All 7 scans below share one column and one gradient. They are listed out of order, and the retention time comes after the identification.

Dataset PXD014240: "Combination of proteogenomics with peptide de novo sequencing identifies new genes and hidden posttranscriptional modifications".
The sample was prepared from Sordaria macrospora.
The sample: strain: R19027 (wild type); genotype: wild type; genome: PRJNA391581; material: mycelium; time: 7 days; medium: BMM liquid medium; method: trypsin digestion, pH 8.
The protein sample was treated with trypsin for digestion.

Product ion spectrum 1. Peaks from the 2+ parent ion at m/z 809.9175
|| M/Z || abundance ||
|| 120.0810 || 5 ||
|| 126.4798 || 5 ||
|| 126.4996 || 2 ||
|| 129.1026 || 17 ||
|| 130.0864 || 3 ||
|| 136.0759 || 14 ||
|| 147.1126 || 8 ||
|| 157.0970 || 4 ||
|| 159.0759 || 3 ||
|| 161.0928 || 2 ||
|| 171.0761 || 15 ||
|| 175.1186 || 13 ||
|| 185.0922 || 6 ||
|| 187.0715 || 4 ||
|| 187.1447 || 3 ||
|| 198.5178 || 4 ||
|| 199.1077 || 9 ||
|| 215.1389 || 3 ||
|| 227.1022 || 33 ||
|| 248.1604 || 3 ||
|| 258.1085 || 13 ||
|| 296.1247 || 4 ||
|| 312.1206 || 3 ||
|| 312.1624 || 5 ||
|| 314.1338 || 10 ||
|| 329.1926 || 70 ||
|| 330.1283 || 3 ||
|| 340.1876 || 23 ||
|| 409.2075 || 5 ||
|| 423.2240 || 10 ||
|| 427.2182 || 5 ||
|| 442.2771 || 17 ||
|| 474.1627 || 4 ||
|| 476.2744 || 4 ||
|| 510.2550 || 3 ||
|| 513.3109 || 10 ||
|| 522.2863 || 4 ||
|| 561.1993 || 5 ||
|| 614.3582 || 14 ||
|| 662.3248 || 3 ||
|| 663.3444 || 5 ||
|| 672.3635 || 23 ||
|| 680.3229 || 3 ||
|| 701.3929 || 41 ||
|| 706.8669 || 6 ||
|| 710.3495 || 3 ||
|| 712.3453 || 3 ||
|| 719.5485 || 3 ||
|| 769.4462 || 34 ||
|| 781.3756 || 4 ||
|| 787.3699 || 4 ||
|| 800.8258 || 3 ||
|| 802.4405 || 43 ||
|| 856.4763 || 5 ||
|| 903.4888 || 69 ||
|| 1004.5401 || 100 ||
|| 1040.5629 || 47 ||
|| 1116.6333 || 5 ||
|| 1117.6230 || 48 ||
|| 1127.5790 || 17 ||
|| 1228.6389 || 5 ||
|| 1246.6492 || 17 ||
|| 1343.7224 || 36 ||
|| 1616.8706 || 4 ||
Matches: {"STSPELTTTSTALPGR": "near certain, 99%"}
Identified fragments:
- int. SP-CO, 157.10
- a_2, 161.09
- b_2-H2O, 171.08
- y_1, 175.12
- int. SP, 185.09
- int. LT-CO, 187.14
- int. PE-CO, 199.11
- int. LT, 215.14
- int. PE, 227.10
- b_3-H2O, 258.11
- int. SPE-H2O, 296.12
- y_3-NH3, 312.16
- int. SPE, 314.13
- y_3, 329.19
- int. PEL, 340.19
- int. SPEL, 427.22
- y_4, 442.28
- y_5, 513.31
- y_6, 614.36
- y_13-H2O++, 663.34
- y_13++, 672.36
- y_7, 701.39
- y_14-H2O++, 706.87
- y_8, 802.44
- y_9, 903.49
- y_10, 1004.54
- y_11, 1117.62
- y_12-H2O, 1228.64
- y_12, 1246.65
- y_13, 1343.72
Retention time: 39.2 min

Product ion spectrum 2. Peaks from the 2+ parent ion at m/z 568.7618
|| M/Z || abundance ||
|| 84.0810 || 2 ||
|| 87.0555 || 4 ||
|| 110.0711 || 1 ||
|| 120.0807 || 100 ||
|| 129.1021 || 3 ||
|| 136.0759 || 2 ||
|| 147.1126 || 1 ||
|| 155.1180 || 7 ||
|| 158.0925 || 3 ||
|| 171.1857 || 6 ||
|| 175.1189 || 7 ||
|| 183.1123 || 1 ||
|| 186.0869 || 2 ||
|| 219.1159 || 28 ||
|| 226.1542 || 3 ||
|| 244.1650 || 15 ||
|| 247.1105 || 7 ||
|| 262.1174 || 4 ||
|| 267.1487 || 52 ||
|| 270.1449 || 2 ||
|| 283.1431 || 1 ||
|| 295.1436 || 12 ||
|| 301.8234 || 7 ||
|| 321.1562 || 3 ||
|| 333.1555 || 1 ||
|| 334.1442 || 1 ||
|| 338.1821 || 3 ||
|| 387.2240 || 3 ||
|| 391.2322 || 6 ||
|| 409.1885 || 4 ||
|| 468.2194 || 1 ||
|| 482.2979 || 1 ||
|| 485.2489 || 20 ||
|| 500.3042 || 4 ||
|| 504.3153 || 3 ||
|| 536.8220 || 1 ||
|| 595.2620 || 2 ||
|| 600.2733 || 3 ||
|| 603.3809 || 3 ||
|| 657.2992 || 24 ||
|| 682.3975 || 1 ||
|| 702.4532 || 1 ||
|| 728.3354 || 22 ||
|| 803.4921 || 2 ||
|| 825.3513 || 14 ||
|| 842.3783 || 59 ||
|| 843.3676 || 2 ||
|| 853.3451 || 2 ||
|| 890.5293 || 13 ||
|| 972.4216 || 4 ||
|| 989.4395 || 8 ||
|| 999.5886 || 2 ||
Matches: {"FFNAGDFYR": "near certain, 99%"}
Identified fragments:
- imm(N), 87.06
- imm(F), 120.08
- imm(Y), 136.08
- y_1-NH3, 158.09
- y_1, 175.12
- int. NA, 186.09
- int. FN, 262.12
- a_2, 267.15
- b_2, 295.14
- y_2-NH3, 321.16
- int. FNA, 333.16
- y_2, 338.18
- b_3, 409.19
- y_3-NH3, 468.22
- y_3, 485.25
- y_4, 600.27
- y_5, 657.30
- y_6, 728.34
- y_7-NH3, 825.35
- y_7, 842.38
- y_8-NH3, 972.42
- y_8, 989.44
Retention time: 53.8 min

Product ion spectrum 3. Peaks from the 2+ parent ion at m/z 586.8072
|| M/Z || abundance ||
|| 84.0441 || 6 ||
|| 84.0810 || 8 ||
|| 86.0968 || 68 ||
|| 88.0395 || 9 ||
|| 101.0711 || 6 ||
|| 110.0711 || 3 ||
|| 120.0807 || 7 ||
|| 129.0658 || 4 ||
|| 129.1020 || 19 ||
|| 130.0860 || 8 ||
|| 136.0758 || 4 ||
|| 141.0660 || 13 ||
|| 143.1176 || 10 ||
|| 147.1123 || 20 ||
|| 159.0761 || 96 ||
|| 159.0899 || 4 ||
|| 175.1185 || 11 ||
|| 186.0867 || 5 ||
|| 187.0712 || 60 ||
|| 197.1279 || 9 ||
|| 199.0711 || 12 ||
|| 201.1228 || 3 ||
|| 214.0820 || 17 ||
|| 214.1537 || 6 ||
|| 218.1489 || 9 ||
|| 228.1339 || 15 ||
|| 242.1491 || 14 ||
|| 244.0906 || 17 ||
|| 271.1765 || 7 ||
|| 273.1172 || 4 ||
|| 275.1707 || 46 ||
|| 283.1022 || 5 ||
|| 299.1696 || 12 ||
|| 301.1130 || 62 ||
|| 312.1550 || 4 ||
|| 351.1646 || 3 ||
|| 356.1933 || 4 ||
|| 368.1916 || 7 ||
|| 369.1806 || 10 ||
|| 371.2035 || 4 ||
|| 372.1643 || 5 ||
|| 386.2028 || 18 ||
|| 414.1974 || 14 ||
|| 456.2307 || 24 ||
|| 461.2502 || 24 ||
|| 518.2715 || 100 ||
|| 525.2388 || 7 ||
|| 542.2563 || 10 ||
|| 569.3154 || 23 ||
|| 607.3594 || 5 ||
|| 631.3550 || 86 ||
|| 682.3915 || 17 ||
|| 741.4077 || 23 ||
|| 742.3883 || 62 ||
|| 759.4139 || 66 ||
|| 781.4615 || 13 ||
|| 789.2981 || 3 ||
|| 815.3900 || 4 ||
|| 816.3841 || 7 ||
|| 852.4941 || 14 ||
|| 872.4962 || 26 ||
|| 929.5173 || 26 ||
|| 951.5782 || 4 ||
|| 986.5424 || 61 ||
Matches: {"DAGGLQLGWGAK": "near certain, 99%"}
Identified fragments:
- imm(Q-NH3), 84.04
- imm(K-NH3), 84.08
- imm(L/I), 86.10
- a_1, 88.04
- imm(Q), 101.07
- int. AG, 129.07
- y_1-H2O, 129.10
- y_1-NH3, 130.09
- y_1, 147.11
- a_2, 159.08
- imm(W), 159.09
- int. AGG, 186.09
- b_2, 187.07
- y_2-NH3, 201.12
- int. LQ-CO, 214.15
- y_2, 218.15
- int. GGL, 228.13
- int. LQ, 242.15
- b_3, 244.09
- a_4, 273.12
- y_3, 275.17
- b_4-H2O, 283.10
- int. GLQ, 299.17
- b_4, 301.11
- int. GGLQ, 356.19
- int. GWGA, 372.16
- a_5, 386.20
- b_5, 414.20
- y_4, 461.25
- y_5, 518.27
- b_6, 542.26
- y_6, 631.36
- y_7-NH3, 742.39
- y_7, 759.41
- y_8, 872.50
- y_9, 929.52
- y_10, 986.54
Retention time: 54.5 min

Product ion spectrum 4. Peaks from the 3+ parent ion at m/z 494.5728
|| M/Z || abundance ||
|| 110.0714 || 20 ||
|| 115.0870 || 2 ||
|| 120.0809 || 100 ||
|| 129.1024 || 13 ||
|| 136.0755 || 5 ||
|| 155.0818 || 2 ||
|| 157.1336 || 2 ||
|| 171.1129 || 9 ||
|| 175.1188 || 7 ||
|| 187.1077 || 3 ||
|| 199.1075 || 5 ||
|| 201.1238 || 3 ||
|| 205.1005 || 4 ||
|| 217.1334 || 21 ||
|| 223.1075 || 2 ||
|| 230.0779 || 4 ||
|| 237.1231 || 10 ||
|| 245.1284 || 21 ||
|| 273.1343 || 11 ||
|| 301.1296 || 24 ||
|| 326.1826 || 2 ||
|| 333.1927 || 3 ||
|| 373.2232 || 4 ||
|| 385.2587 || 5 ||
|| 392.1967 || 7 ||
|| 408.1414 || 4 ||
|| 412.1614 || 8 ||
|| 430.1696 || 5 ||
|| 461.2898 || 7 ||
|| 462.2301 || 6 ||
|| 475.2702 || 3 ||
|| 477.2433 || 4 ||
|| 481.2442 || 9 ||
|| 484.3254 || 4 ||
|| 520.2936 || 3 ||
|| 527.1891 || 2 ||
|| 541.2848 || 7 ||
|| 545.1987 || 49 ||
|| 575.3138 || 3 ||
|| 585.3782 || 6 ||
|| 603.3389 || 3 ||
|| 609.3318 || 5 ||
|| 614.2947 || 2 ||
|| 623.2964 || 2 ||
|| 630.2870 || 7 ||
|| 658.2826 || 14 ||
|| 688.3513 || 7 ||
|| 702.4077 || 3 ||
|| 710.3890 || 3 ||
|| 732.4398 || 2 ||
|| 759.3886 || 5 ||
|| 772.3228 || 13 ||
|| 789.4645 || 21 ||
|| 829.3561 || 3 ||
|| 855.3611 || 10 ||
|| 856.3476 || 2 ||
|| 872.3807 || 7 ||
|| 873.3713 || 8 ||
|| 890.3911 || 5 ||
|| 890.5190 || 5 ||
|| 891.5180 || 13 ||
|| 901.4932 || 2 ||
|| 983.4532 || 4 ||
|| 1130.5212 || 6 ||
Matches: {"HYEDLNTKPFFA": "near certain, 99%"}
Identified fragments:
- imm(H), 110.07
- imm(F), 120.08
- imm(Y), 136.08
- int. PF-CO, 217.13
- y_2, 237.12
- int. PF, 245.13
- a_2, 273.13
- b_2, 301.13
- int. KPF, 373.22
- int. PFF, 392.20
- int. YED, 408.14
- b_3-H2O, 412.16
- b_3, 430.17
- y_4, 481.24
- int. KPFF, 520.29
- b_4-H2O, 527.19
- b_4, 545.20
- y_5, 609.33
- b_10-H2O++, 614.29
- b_10++, 623.30
- a_5, 630.29
- b_5, 658.28
- y_6, 710.39
- b_6, 772.32
- b_7-H2O, 855.36
- b_7-NH3, 856.35
- b_7, 873.37
- b_8-H2O, 983.45
Retention time: 49.4 min

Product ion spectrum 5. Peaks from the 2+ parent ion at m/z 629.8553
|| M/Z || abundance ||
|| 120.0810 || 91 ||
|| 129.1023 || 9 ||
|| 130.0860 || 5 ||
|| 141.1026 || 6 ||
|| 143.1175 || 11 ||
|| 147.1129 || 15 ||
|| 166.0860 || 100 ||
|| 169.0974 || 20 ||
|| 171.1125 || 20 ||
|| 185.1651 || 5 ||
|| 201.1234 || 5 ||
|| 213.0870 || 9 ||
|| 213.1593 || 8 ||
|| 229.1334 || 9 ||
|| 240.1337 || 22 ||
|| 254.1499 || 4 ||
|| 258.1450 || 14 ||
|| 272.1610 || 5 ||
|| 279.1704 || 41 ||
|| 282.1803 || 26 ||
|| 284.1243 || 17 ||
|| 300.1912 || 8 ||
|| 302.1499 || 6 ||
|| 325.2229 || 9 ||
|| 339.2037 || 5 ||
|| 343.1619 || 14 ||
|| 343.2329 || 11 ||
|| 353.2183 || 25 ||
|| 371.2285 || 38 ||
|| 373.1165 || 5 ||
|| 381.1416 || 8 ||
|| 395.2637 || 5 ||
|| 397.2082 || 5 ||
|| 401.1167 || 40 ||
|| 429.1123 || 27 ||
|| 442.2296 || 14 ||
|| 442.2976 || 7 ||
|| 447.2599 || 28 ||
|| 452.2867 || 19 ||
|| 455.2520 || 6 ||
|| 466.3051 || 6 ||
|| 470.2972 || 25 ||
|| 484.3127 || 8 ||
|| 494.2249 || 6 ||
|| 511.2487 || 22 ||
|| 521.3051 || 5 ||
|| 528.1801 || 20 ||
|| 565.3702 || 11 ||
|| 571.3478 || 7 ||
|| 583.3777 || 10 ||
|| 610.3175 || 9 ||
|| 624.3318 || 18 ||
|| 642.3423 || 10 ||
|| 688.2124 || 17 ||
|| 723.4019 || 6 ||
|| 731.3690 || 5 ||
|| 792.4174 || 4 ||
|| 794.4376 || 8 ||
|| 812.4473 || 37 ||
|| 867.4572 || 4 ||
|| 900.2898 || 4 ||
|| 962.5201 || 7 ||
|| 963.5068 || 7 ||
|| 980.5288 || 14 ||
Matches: {"VASIVLNDPALF": "near certain, 99%"}
Identified fragments:
- imm(F), 120.08
- int. PA-CO, 141.10
- a_2, 143.12
- y_1, 166.09
- int. PA, 169.10
- b_2, 171.11
- int. IV-CO, 185.17
- int. SI, 201.12
- int. DP, 213.09
- int. IV, 213.16
- b_3-H2O, 240.13
- int. ASI-H2O, 254.15
- b_3, 258.15
- int. ASI, 272.16
- y_2, 279.17
- int. PAL, 282.18
- int. DPA, 284.12
- int. SIV, 300.19
- int. LND, 343.16
- a_4, 343.23
- b_4-H2O, 353.22
- b_4, 371.23
- int. DPAL, 397.21
- int. VLND, 442.23
- y_4, 447.26
- b_5-H2O, 452.29
- b_5, 470.30
- b_6-H2O, 565.37
- b_6, 583.38
- b_8-H2O, 794.44
- b_8, 812.45
- b_10-NH3, 963.51
Retention time: 91.9 min

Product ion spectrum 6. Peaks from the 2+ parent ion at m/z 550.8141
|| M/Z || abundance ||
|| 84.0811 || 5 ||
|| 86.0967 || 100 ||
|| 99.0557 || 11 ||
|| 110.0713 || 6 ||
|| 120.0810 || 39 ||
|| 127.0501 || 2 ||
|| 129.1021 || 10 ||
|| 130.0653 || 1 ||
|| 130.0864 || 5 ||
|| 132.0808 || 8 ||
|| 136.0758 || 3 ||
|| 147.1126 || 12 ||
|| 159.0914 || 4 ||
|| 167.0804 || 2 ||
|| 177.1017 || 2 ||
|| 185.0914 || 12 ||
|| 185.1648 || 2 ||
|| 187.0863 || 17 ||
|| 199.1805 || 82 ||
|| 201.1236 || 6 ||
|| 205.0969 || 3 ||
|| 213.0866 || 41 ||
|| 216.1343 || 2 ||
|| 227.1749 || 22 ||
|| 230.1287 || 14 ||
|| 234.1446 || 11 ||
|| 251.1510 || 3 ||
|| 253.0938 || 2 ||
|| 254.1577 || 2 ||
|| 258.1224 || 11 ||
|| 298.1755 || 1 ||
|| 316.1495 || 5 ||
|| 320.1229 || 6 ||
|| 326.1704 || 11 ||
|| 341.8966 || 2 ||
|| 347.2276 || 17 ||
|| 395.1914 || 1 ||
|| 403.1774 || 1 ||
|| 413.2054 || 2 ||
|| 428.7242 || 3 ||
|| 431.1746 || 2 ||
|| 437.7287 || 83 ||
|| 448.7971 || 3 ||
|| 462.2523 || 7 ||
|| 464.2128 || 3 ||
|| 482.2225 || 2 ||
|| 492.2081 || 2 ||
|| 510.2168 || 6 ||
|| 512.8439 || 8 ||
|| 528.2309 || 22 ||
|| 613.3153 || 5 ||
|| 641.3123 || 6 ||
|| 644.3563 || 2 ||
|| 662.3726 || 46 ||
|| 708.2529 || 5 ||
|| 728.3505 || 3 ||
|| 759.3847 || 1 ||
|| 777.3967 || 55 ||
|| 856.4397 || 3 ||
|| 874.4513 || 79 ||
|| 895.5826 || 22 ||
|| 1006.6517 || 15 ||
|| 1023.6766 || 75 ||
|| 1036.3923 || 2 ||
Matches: {"LLPDISDLSK": "near certain, 99%"}
Identified fragments:
- imm(K-NH3), 84.08
- imm(L/I), 86.10
- y_1-H2O, 129.10
- y_1-NH3, 130.09
- y_1, 147.11
- int. PD-CO, 185.09
- a_2, 199.18
- int. IS, 201.12
- int. PD, 213.09
- y_2-H2O, 216.13
- b_2, 227.17
- y_2, 234.14
- int. DIS, 316.15
- int. LPD, 326.17
- y_3, 347.23
- int. PDIS, 413.21
- y_8-H2O++, 428.72
- int. DISD, 431.17
- y_8++, 437.73
- y_4, 462.25
- int. PDISD, 528.23
- int. PDISDL, 641.31
- y_6-H2O, 644.36
- y_6, 662.37
- y_7-H2O, 759.38
- y_7, 777.40
- y_8-H2O, 856.44
- y_8, 874.45
Retention time: 57.9 min

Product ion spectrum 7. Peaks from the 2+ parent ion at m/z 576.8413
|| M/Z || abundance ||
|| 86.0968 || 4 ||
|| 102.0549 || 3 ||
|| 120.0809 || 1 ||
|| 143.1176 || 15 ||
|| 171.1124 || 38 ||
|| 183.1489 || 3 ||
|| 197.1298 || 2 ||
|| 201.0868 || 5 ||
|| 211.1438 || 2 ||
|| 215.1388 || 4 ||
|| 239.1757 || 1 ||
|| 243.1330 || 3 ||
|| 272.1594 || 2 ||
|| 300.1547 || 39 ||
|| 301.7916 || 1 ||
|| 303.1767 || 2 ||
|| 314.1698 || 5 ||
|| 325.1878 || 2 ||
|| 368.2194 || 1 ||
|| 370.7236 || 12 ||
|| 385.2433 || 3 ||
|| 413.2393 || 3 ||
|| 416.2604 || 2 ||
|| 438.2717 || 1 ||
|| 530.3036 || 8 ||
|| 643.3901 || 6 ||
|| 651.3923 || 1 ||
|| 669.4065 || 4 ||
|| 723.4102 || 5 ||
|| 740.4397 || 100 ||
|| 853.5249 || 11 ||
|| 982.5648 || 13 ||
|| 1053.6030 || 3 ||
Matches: {"VAELPLNLGRA": "near certain, 99%"}
Identified fragments:
- imm(L/I), 86.10
- imm(E), 102.05
- a_2, 143.12
- b_2, 171.11
- int. LP-CO, 183.15
- int. AE, 201.09
- int. LP, 211.14
- int. EL-CO, 215.14
- int. EL, 243.13
- a_3, 272.16
- b_3, 300.15
- y_3, 303.18
- int. AEL, 314.17
- int. PLN, 325.19
- y_7++, 370.72
- a_4, 385.24
- b_4, 413.24
- y_4, 416.26
- int. LPLN, 438.27
- y_5, 530.30
- y_6, 643.39
- int. PLNLGR, 651.39
- y_7-NH3, 723.41
- y_7, 740.44
- y_8, 853.52
- y_9, 982.56
- y_10, 1053.60
Retention time: 56.3 min